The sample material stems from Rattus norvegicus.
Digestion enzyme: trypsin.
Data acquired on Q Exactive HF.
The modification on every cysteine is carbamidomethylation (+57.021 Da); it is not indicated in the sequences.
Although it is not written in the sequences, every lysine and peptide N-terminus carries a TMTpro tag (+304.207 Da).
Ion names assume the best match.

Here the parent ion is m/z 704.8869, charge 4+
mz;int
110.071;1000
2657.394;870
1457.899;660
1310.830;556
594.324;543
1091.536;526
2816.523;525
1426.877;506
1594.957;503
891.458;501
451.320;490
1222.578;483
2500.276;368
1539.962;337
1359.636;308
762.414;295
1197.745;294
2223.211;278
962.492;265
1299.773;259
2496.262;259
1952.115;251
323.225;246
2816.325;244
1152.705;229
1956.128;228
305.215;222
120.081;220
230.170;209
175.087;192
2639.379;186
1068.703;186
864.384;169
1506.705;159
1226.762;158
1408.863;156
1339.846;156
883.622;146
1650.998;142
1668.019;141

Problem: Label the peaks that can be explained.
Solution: 451.320 -> y1+ +K | 883.622 -> y2+ +K | 1068.703 -> y4+ +NA | 1197.745 -> y5+ +E | 1310.830 -> y6+ +L | 1457.899 -> y7+ +F | 1594.957 -> y8+ +H | 2223.211 -> y14+ | 594.324 -> b3+ +GMT | 762.414 -> b5+ +PA | 891.458 -> b6+ +E | 962.492 -> b7+ +A | 1091.536 -> b8+ +E | 1222.578 -> b9+ +M | 1359.636 -> b10+ +H | 1506.705 -> b11+ +F | 2816.523 -> precursor+ | 110.071 -> immonium H | 120.081 -> immonium F | 305.215 -> whole tag

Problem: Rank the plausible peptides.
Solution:
#1 GMTPAEAEMHFLENAKK: 99%

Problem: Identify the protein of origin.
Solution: Erythrocyte membrane protein band 4.1-like 3 (Epb41l3, A6KF70), residues 279 to 295 (not unique: other genes encoding it, 2).

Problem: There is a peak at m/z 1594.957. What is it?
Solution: For m/z 1594.957, the assignment is y8+: the last 8 residues (HFLENAKK), charge 1+.

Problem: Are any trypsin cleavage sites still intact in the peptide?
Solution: Yes: after K16 (1 in all).

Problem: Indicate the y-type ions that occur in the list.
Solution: y1, y2, y4, y5, y6, y7, y8 and y14.